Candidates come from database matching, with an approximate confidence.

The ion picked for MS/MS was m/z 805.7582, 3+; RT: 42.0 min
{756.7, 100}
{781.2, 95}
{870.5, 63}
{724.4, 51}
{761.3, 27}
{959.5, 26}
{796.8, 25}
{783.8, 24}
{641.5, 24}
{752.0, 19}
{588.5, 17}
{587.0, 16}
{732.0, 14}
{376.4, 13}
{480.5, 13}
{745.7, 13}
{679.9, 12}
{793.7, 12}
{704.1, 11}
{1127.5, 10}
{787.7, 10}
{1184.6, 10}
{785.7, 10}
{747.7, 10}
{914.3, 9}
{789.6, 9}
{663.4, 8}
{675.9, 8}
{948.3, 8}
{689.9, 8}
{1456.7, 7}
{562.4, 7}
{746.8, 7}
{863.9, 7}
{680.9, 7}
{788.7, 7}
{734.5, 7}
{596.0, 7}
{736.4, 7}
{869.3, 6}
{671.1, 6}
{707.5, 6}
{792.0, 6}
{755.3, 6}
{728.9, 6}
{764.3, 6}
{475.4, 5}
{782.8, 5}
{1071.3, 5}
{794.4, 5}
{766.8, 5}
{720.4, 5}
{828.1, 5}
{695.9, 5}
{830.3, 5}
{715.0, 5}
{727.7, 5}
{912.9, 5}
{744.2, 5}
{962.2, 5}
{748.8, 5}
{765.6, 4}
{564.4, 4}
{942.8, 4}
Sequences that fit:
* [TMT6plex]-TSGLPANPS[Phospho]PGPAPQATSVK[TMT6plex]: 0.99
Modifications: a TMT 6/10/11-plex tag on the N-terminus, phosphorylation on S9 and a TMT 6/10/11-plex tag on K20 | Explained intensity: 46% | Backbone bonds with an ion: 11 of 19 | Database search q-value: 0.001 | Protein match: KAT8 regulatory NSL complex subunit 3 (KANSL3, Q9P2N6) | Residues: 765-784 | Observed mass: 2414.253 Da | Residues whose order the peaks leave open: T1-L4, P5-A6, P8-S9, P12-A13, P14-Q15, S18-V19
Labelled peaks: 376.4 y1, 480.5 y7++, 562.4 y3, 564.4 y9++, 588.5 b4, 596.0 b11-H3PO4++, 641.5 y11++, 663.4 y4, 675.9 y12-H3PO4++, 679.9 b13-H3PO4++, 724.4 y13-H3PO4++ or y12++, 734.5 y5, 756.7 b6, 828.1 b16-H3PO4++, 870.5 b7, 914.3 y16++, 959.5 y7, 1127.5 y9, 1184.6 y10, 1456.7 b13

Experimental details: The biological source of the sample is Homo sapiens. Conditions of this sample: strain: HEK293T; material: cells; extract: phosphopeptide enrichment (Fe-NTA); fraction: 6. The protein sample was treated with trypsin for digestion. Mass spectrometer Orbitrap Fusion Lumos, fragmentation CID. Fragment tolerance: 0.5 m/z.